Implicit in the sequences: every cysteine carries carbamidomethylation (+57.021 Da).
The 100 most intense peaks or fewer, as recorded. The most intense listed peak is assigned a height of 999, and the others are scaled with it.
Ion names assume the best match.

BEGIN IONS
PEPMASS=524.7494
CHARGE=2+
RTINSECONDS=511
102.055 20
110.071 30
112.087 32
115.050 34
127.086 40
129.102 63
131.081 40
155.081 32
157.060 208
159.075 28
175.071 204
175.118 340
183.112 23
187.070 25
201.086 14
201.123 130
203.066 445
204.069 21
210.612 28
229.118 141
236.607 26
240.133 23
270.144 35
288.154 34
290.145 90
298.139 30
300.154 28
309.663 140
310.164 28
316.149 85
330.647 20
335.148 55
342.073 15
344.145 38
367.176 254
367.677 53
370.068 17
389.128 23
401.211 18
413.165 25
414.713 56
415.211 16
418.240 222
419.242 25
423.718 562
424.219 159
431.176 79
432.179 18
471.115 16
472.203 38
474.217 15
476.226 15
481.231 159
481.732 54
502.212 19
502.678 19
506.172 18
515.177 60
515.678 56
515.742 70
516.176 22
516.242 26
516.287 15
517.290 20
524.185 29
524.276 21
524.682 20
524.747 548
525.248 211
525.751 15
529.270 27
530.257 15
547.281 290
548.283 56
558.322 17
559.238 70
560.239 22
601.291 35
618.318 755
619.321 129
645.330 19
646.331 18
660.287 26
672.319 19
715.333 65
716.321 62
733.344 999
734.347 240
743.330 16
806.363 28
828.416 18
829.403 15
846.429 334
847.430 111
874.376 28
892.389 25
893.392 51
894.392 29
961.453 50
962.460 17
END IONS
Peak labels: 175.12 (y1 +R); 290.15 (y2 +D); 418.24 (y3 +K); 547.28 (y4 +E); 618.32 (y5 +A); 309.66 (y5 2+); 733.34 (y6 +D); 367.18 (y6 2+); 846.43 (y7 +L); 423.72 (y7 2+); 961.45 (y8 +D); 481.23 (y8 2+); 203.07 (b2 +SD); 316.15 (b3 +L); 431.18 (b4 +D); 502.21 (b5 +A); 874.38 (b8 +EKD); 401.21 (y3-NH3); 529.27 (y4-H2O); 530.26 (y4-NH3); 601.29 (y5-NH3); 715.33 (y6-H2O); 716.32 (y6-NH3); 828.42 (y7-H2O); 829.40 (y7-NH3); 414.71 (y7-H2O 2+); 298.14 (b3-H2O); 413.17 (b4-H2O); 175.07 (a2); 288.15 (a3); 474.22 (a5); 515.74 (parent-H2O 2+); 524.75 (parent 2+); 159.08 (internal-DA-CO); 187.07 (internal-DA); 201.09 (internal-AE); 201.12 (internal-DL-CO); 229.12 (internal-DL); 300.15 (internal-LDA); 344.15 (internal-DLD); 102.06 (imm. E); 112.09 (imm. R-NH3); 204.07 (b2 isotope); 310.16 (y5 2+ isotope); 367.68 (y6 2+ isotope); 415.21 (y7-H2O 2+ isotope); 419.24 (y3 isotope); 424.22 (y7 2+ isotope); 432.18 (b4 isotope); 481.73 (y8 2+ isotope); 516.24 (parent-H2O 2+ isotope); 525.25 (parent 2+ isotope); 525.75 (parent 2+ 2nd isotope); 548.28 (y4 isotope); 619.32 (y5 isotope); 734.35 (y6 isotope); 847.43 (y7 isotope); 962.46 (y8 isotope)
Sequence: SDLDAEKDR 0.99
Modifications: none | Precursor error: +0.9 ppm | Share of listed intensity explained: 85% | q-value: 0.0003 | Neutral mass: 1047.484 Da | Residues the ladder does not order: none

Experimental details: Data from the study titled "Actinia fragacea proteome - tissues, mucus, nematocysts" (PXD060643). Source species: Actinia fragacea. The protease used was trypsin. The experiment used Q Exactive HF as its mass spectrometer.